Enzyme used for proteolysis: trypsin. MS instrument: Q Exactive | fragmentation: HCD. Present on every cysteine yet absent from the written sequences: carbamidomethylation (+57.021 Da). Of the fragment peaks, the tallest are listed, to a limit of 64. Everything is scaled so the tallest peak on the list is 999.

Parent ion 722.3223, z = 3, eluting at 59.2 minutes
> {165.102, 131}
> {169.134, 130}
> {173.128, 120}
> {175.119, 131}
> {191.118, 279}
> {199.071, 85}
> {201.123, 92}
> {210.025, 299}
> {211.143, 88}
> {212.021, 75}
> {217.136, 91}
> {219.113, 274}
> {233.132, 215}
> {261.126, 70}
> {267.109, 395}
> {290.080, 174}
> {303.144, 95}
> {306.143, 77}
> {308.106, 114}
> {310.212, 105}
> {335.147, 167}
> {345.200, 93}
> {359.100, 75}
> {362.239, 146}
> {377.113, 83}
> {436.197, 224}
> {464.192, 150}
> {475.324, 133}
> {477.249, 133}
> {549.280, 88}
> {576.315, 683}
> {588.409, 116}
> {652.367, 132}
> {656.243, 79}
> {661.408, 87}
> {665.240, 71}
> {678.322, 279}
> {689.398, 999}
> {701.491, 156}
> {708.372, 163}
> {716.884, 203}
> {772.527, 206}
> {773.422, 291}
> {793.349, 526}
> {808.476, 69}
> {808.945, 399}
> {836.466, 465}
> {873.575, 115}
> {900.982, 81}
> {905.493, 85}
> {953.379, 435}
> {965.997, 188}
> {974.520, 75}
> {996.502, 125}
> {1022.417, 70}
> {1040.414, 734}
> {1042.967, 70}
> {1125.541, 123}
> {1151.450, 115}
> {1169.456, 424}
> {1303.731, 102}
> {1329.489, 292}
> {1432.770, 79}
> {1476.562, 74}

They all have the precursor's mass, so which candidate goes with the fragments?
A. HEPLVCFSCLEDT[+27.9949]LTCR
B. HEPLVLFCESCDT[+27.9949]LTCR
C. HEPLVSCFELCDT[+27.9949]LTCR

Candidate B, HEPLVLFCESCDT[+27.9949]LTCR.

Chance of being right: 0.85
Fragment annotation:
m/z 175.119: y1
m/z 211.143: int PL
m/z 267.109: b2
m/z 290.080: int CE
m/z 308.106: int FC
m/z 310.212: int PLV
m/z 335.147: y2
m/z 345.200: b6²⁺
m/z 359.100: int CES-H2O
m/z 377.113: int CES
m/z 436.197: y3
m/z 477.249: b4
m/z 549.280: y4
m/z 576.315: b5
m/z 656.243: y10-H2O²⁺
m/z 661.408: a6
m/z 665.240: y10²⁺
m/z 678.322: y5
m/z 689.398: b6
m/z 793.349: y6
m/z 808.476: a7
m/z 836.466: b7
m/z 953.379: y7
m/z 996.502: b8
m/z 1040.414: y8
m/z 1125.541: b9
m/z 1151.450: y9-H2O
m/z 1169.456: y9
m/z 1329.489: y10
m/z 1476.562: y11